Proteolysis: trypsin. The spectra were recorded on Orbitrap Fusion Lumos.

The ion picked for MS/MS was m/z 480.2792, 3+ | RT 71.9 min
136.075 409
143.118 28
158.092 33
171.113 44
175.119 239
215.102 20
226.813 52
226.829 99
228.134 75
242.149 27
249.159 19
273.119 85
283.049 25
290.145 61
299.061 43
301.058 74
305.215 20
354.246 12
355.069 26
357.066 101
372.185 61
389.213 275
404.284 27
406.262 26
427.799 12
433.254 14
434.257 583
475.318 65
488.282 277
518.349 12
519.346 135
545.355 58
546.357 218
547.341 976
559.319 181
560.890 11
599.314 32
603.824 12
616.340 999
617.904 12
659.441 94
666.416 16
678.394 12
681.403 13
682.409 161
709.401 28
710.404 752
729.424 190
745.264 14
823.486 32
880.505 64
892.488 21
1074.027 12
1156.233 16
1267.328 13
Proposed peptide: [TMTpro]-ELYLGAVVDR (0.99)
Elemental formula: C59[13C]7H108N14[15N]2O19
Precursor error: +0.4 ppm
Backbone bonds with an ion: 9 of 9
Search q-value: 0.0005
Observed mass: 1437.816 Da
Assigned peaks:
y1	175.119
y2	290.145
y3	389.213
y4	488.282
y5	559.319
y6	616.340
y7	729.424
y8	892.488
b1	434.257
b2	547.341
b3	710.404
b4	823.486
b5	880.505
y1-NH3	158.092
y2-NH3	273.119
y3-NH3	372.185
y6-NH3	599.314
a1	406.262
a2	519.346
a3	682.409
LG-CO internal	143.118
LG internal	171.113
VD internal	215.102
GAV internal	228.134
LGA internal	242.149
Y immonium	136.075
tag ion	305.215